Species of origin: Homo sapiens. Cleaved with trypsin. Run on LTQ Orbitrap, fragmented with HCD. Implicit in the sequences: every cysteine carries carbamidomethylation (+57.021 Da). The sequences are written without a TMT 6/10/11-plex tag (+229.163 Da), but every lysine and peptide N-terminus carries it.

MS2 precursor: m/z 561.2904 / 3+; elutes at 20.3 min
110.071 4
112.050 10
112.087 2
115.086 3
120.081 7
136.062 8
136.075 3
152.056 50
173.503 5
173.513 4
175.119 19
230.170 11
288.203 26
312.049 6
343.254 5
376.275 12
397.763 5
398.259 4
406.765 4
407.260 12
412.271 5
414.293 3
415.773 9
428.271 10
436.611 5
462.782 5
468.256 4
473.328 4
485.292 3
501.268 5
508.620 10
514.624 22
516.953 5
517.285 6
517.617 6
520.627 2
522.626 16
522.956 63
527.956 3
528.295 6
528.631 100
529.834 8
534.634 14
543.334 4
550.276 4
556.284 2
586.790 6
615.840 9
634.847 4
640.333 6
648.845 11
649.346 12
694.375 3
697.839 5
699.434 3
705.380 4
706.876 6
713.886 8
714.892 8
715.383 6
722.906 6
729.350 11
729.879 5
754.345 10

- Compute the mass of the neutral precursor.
  1680.849 Da, obtained as 3 × (m/z − 1.00728).

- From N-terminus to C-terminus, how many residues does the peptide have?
  11 residues long.

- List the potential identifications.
  1. EALRRS(+79.97)NEELR	0.99

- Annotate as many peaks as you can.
  precursor-98^3+ (528.631) | y(2) (288.203) | y(1) (175.119) | b(9)-98^2+ isotope (649.346) | y(6)-98 (729.350) | cleaved tag (230.170) | b(9)-98^2+ (648.845) | b(5)^2+ (428.271) | b(9)^2+ (697.839) | b(6)-98^2+ (462.782) | b(3) (543.334) | b(4) (699.434) | immonium R-17 (112.087)